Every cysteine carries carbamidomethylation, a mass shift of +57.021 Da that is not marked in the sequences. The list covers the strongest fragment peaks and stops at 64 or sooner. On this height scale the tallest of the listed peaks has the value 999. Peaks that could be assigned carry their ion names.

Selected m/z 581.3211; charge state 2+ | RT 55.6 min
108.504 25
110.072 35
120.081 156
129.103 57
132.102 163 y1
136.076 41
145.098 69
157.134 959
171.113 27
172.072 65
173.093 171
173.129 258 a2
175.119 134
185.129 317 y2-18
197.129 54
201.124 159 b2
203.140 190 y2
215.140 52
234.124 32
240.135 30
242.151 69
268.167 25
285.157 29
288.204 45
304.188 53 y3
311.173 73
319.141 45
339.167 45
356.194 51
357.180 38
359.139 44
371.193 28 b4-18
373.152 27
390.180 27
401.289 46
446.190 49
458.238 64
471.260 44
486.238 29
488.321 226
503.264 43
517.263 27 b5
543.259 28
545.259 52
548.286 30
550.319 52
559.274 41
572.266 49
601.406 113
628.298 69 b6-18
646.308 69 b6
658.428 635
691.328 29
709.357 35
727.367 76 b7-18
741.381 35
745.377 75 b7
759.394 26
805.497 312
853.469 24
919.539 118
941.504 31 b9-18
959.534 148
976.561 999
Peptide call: SLSTQEVITAL 0.99
Modifications: none
Formula: C50H88N12O19
Monoisotopic mass: 1160.6289 Da
Explained intensity: 21%
Backbone bonds with an ion: 7 of 10
Neutral mass: 1160.628 Da

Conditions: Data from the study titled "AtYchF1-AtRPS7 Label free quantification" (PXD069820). The biological source of the sample is Arabidopsis thaliana. Recorded for this sample: material: whole seedlings; time: 11 days old. Peptides were produced with trypsin as the protease. For these measurements the instrument was Orbitrap Fusion Lumos and fragmentation was done by HCD.